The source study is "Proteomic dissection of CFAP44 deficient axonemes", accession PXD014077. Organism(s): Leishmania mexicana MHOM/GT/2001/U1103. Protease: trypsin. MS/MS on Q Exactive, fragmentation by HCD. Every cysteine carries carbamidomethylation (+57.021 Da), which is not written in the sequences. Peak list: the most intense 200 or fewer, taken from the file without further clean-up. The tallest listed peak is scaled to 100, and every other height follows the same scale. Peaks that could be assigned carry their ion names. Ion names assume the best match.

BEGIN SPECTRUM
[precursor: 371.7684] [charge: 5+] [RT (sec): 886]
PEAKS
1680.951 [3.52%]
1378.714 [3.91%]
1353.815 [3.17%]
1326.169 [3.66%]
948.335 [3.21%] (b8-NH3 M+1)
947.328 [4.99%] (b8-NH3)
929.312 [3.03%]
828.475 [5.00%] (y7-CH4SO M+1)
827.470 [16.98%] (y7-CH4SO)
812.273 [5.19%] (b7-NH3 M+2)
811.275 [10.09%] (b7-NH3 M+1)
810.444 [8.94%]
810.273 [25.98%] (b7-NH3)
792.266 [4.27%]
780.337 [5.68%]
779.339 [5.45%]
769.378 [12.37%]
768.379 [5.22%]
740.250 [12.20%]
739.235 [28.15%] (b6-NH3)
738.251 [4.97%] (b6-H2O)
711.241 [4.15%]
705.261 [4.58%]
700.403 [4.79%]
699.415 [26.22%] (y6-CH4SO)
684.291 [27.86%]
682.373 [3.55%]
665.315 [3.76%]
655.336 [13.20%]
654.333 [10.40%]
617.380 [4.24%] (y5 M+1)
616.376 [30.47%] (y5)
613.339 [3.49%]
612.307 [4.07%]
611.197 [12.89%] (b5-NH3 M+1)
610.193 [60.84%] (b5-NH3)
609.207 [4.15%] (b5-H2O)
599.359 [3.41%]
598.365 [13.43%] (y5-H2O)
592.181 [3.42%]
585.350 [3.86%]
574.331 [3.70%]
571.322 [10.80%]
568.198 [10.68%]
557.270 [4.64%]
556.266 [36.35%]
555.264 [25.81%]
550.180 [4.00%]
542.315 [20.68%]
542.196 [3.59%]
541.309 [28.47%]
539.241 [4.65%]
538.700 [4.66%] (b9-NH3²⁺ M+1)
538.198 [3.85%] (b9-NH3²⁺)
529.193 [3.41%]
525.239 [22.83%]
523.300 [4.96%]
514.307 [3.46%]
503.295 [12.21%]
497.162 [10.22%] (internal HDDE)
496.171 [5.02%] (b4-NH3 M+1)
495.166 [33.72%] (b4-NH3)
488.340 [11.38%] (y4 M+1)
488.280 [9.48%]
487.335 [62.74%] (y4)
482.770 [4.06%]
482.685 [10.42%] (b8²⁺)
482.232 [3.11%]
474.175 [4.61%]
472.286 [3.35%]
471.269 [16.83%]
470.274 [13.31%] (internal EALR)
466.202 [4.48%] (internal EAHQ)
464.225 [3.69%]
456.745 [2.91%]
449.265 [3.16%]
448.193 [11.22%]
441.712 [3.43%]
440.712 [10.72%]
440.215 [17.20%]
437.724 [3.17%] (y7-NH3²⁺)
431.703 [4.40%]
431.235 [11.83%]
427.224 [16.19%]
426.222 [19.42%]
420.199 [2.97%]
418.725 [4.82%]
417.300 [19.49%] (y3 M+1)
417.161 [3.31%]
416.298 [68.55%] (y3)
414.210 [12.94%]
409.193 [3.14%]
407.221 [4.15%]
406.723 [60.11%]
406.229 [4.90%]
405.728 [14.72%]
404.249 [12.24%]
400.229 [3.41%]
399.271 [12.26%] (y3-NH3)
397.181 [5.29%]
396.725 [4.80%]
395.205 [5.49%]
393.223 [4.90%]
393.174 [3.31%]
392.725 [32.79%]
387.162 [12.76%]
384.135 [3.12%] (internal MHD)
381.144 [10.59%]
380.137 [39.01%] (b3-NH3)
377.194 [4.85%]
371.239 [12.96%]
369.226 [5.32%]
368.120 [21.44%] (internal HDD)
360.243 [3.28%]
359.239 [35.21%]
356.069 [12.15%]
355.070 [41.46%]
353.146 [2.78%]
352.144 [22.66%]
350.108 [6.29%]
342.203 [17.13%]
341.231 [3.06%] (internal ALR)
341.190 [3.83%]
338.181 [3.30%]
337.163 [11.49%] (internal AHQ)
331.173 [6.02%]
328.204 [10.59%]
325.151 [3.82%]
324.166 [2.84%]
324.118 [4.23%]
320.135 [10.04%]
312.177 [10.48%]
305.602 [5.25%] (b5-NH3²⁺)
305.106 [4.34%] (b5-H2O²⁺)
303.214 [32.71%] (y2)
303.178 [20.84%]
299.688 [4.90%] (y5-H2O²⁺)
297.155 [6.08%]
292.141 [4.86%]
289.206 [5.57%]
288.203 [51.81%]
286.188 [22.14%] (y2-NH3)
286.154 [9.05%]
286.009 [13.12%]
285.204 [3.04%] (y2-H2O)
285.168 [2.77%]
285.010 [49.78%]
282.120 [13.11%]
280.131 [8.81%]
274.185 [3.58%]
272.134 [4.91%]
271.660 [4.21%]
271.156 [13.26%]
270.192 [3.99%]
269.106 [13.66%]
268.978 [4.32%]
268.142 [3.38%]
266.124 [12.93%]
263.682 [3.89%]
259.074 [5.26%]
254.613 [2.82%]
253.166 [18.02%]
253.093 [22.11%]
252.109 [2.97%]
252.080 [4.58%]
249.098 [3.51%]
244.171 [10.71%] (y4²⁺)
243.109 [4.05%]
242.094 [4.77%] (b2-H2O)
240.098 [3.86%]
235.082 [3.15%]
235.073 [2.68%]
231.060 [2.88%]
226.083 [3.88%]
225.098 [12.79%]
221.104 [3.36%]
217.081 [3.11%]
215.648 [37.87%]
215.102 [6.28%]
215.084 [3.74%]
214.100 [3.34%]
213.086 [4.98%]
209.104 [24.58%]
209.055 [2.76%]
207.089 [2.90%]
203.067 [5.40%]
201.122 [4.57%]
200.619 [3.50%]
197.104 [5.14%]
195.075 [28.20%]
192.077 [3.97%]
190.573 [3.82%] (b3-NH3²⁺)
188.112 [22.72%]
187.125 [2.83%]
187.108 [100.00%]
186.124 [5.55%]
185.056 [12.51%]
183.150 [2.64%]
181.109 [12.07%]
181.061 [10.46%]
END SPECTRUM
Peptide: QMHDDEAHQM[+15.9949]EALRK - fairly confident
Elemental formula: C74H119N25O27S2 | Monoisotopic mass: 1853.8149 Da | Precursor mass error: -5.0 ppm | Matched intensity: 30% | Source protein: Trichohyalin-plectin-homology domain-containing protein (LMXM_36_4910, E9ATS5) | Residues: 137-151 | Precursor neutral mass: 1853.806 Da
Likely also present: DVQNVENHR [z=3] - b2 = 215.10 | y2 = 312.18 | y3 = 426.22 | y4 = 555.26 | y5 = 654.33 | y6 = 768.38